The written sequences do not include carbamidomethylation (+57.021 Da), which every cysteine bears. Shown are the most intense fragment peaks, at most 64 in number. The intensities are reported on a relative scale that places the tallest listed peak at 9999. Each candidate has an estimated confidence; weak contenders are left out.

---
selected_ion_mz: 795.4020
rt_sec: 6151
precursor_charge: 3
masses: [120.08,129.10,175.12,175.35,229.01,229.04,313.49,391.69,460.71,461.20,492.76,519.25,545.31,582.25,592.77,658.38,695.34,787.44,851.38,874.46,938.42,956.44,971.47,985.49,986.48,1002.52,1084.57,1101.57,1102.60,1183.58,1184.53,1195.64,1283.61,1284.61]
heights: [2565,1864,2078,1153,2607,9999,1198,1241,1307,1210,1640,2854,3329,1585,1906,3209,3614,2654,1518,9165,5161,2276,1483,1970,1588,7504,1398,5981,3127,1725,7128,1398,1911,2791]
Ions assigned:
175.12: y1
545.31: y4
658.38: y5
787.44: y6
874.46: y7
1002.52: y8
1101.57: y9
582.25: b5
695.34: b6
391.69: b7^2
956.44: b9
1184.53: b11
592.77: b11^2
1283.61: b12
985.49: y8-NH3
492.76: y8-H2O^2
1084.57: y9-NH3
851.38: b8-H2O
938.42: b9-H2O
519.25: b10-H2O^2
1284.61: b12+i
Rank 1: HSIDEISSSVEVVQSEIEQLR [0.99]
Mods: none; Molecular formula: C100H166N28O39; Theoretical neutral mass: 2383.1867 Da; Precursor error: -1.1 ppm; Matched intensity: 69%; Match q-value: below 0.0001; Organism: Homo sapiens; Observed mass: 2383.184 Da; Order not shown by the fragments: H1-E5, V10-E11, E18-L20

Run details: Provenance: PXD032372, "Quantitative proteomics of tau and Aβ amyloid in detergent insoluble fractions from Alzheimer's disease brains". This sample is of Homo sapiens origin. The sample: material: frontal cortex; clinical group: Alzheimer's disease. The proteins were cleaved with trypsin. Acquisition details: instrument Orbitrap Eclipse, fragmentation HCD.